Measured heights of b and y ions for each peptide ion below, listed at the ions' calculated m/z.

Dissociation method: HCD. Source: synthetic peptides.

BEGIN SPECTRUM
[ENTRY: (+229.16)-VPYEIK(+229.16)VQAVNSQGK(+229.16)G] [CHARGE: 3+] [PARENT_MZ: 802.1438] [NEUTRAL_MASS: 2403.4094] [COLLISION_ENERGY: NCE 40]
 mass/charge  rel. int. %   assignment
--------------------------------------
     329.239          100           b1
     426.291            2           b2
     433.297            7           y2
     490.319           25           y3
     589.355            4           b3
     594.873           11        b6 2+
     618.377           12           y4
     644.407            6        b7 2+
     705.409           16           y5
     708.437           12        b8 2+
     718.397           12           b4
     743.955            6        b9 2+
     787.475            5       y11 2+
     793.490            2       b10 2+
     819.452           24           y6
     831.481            5           b5
     844.017            6       y12 2+
     850.511            4       b11 2+
     908.538            4       y13 2+
     918.521           12           y7
     989.558           14           y8
     990.070            3       y14 2+
    1038.596           30       y15 2+
    1117.616           13           y9
    1188.739            2           b6
    1216.685            9          y10
END SPECTRUM

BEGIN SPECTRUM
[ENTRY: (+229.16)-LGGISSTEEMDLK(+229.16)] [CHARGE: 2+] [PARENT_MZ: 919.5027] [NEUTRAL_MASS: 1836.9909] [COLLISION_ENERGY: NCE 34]
 mass/charge  rel. int. %   assignment
--------------------------------------
     343.254           34           b1
     376.276           38           y1
     400.276           14           b2
     457.297           21           b3
     489.360          100           y2
     570.381           26           b4
     604.387           11           y3
     657.413           13           b5
     735.427           12           y4
     744.445            7           b6
     845.493            6           b7
     864.470           10           y5
     974.536           10           b8
     993.512            5           y6
    1094.560            4           y7
    1103.578           11           b9
    1181.592            6           y8
    1234.619            5          b10
    1268.624           14           y9
    1349.646           31          b11
    1381.708            2          y10
    1438.730            3          y11
    1462.730            3          b12
    1495.751            9          y12
END SPECTRUM

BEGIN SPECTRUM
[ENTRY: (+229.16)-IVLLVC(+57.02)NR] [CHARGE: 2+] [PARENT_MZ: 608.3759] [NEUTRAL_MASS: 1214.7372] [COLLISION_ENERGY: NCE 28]
 mass/charge  rel. int. %   assignment
--------------------------------------
     175.119           34           y1
     289.162            8           y2
     343.254          100           b1
     442.323           34           b2
     449.193            7           y3
     548.261           16           y4
     555.407           32           b3
     661.345           20           y5
     668.491           36           b4
     767.559           27           b5
     774.429           23           y6
     873.497           48           y7
     927.590            7           b6
END SPECTRUM

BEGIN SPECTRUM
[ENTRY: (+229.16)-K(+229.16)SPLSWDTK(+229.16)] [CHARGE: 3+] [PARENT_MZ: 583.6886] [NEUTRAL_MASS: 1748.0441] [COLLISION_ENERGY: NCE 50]
 mass/charge  rel. int. %   assignment
--------------------------------------
     294.218           39        b1 2+
     337.734           53        b2 2+
     376.276           55           y1
     386.260            9        b3 2+
     442.802           18        b4 2+
     477.323          100           y2
     486.318           10        b5 2+
     587.428           45           b1
     592.350           38           y3
     636.871            5        b7 2+
     674.460           18           b2
     771.513            4           b3
     778.430           10           y4
     865.462           16           y5
     884.597            6           b4
     971.629            5           b5
    1075.599            5           y7
END SPECTRUM

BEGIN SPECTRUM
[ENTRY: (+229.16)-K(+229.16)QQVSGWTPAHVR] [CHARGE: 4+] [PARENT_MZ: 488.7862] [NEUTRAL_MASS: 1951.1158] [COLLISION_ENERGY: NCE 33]
 mass/charge  rel. int. %   assignment
--------------------------------------
     175.119            9           y1
     206.127            5        y3 2+
     241.645            2        y4 2+
     274.187            5           y2
     290.172           37        y5 2+
     340.696            4        y6 2+
     358.247            3        b2 2+
     411.246           17           y3
     422.276           15        b3 2+
     471.810           16        b4 2+
     482.283           23           y4
     515.326           19        b5 2+
     543.837           80        b6 2+
     579.336          100           y5
     636.877           37        b7 2+
     680.384            7           y6
     687.401           18        b8 2+
     771.446            1       b10 2+
    1086.667            1           b6
END SPECTRUM

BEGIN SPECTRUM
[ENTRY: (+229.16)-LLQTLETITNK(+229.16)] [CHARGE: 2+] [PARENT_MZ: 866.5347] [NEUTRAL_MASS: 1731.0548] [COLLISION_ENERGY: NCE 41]
 mass/charge  rel. int. %   assignment
--------------------------------------
     343.254          100           b1
     376.276           31           y1
     456.338           60           b2
     490.319           29           y2
     584.397           55           b3
     591.366           52           y3
     685.445           41           b4
     704.450           17           y4
     798.529           21           b5
     805.498           22           y5
     927.571           35           b6
     934.541           16           y6
    1028.619           21           b7
    1047.625           10           y7
    1141.703            5           b8
    1148.672           10           y8
    1242.751            4           b9
    1276.731            6           y9
    1356.794            2          b10
    1389.815            6          y10
END SPECTRUM

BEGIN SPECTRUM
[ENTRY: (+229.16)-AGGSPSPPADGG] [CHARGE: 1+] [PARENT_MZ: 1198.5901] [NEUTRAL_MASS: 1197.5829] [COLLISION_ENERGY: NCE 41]
 mass/charge  rel. int. %   assignment
--------------------------------------
     133.061            4           y2
     248.088            8           y3
     301.207           39           b1
     319.125            6           y4
     358.229           26           b2
     415.250           59           b3
     416.178           54           y5
     502.282           98           b4
     513.230          100           y6
     599.335            7           b5
     686.367           34           b6
END SPECTRUM

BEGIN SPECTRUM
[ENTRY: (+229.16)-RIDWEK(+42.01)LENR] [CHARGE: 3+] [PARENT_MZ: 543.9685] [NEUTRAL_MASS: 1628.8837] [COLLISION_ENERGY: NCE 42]
 mass/charge  rel. int. %   assignment
--------------------------------------
     175.119           21           y1
     193.639           13        b1 2+
     250.181            2        b2 2+
     289.162           33           y2
     307.695          100        b3 2+
     386.271            5           b1
     400.734            2        b4 2+
     418.204           13           y3
     465.256           14        b5 2+
     499.355            1           b2
     531.289           22           y4
     550.309           24        b6 2+
     606.851            6        b7 2+
     614.382           10           b3
     671.372            4        b8 2+
     701.394           18           y5
     728.393            3        b9 2+
     800.462            1           b4
     830.437            8           y6
     929.504           10           b5
    1016.516           15           y7
    1099.610            2           b6
    1131.543            2           y8
END SPECTRUM